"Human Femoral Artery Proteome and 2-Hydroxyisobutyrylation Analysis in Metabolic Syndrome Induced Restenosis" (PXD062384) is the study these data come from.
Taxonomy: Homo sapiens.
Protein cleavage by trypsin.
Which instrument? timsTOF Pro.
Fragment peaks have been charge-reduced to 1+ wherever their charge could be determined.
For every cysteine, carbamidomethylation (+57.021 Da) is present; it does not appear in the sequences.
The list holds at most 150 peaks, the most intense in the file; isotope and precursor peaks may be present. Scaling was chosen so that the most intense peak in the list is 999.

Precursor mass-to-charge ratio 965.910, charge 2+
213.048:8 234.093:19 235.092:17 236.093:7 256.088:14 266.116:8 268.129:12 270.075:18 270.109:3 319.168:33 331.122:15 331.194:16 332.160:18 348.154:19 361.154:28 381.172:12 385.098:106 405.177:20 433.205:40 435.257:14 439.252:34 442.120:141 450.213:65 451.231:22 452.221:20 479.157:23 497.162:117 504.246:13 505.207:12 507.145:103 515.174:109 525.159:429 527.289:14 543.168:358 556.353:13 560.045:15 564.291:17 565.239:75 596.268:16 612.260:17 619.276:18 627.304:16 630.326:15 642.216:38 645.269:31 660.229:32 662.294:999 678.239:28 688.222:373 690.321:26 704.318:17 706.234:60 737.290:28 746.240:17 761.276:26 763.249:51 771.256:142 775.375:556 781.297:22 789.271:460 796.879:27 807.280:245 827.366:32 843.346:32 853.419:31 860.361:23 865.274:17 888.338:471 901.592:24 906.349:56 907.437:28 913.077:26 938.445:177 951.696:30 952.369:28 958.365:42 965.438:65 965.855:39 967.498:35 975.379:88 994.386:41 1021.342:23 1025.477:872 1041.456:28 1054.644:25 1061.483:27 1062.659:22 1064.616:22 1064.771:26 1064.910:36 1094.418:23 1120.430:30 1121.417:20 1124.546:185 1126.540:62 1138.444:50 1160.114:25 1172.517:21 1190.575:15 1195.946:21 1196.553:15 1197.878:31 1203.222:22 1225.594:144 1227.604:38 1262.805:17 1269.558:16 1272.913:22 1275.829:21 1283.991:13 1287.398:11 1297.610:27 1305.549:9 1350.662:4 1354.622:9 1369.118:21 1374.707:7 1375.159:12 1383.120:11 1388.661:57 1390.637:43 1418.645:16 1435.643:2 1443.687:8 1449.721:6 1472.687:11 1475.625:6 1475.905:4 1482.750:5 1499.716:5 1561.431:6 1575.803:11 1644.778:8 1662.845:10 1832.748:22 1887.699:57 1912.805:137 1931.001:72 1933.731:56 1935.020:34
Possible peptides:
1. DN[-17.0265]GDGTYTVSYLPDMSGR (70%)
Assigned peaks: y6 662.29 | y9 1025.48 | y7 775.38 | b9-H2O 888.34 | b8-H2O 789.27 | b6-H2O 525.16 | b7-H2O 688.22 | b6 543.17 | b8 807.28 | y10 1124.55 | y8 938.45 | y11 1225.59 | b5 442.12 | a6 515.17 | b4 385.10 | b10-H2O 975.38 | y5 565.24 | y4 450.21 | b7 706.23 | y12 1388.66 | b9 906.35 | b11-H2O 1138.44 | y3 319.17 | y6-NH3 645.27 | a7 678.24 | b3 270.08 | y13-NH3 1472.69 | b2 213.05